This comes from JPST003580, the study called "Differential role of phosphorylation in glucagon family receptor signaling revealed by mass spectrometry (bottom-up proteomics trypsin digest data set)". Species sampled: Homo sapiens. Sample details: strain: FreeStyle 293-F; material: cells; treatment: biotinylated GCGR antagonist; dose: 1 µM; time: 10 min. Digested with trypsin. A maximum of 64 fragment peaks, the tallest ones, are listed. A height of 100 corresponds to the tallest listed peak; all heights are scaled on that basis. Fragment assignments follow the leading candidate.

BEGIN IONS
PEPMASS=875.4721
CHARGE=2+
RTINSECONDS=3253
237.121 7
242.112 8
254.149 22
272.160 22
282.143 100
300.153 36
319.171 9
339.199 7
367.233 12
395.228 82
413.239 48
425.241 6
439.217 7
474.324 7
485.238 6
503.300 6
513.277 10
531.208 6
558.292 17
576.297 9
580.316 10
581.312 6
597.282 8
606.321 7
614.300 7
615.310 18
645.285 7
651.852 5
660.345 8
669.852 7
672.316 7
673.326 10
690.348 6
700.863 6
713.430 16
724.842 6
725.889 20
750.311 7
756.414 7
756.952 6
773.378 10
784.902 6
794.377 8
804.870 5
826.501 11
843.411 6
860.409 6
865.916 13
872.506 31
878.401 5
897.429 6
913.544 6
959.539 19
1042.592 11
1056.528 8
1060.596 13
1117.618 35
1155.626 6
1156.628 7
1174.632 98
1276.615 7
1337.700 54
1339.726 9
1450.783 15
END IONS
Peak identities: 474.324 -> y4; 872.506 -> y8; 959.539 -> y9 +S; 1060.596 -> y10 +T; 1117.618 -> y11 +G; 1174.632 -> y12 +G; 1337.700 -> y13 +Y; 1450.783 -> y14 +L; 725.889 -> y14^2; 300.153 -> b2 +[Carbamidomethyl]-EL; 413.239 -> b3 +L; 576.297 -> b4 +Y; 690.348 -> b6 +GG; 1276.615 -> b12; 1042.592 -> y10-H2O; 1156.628 -> y12-H2O; 660.345 -> y13-H2O^2; 282.143 -> b2-H2O; 395.228 -> b3-H2O; 558.292 -> b4-H2O; 615.310 -> b5-H2O; 773.378 -> b7-H2O; 860.409 -> b8-H2O; 272.160 -> a2
Proposed sequence: [Carbamidomethyl]-ELLYGGTSPTAETILK (confidence 0.45); E[Carbamidomethyl]LLYGGTSPTAETILK (confidence 0.20)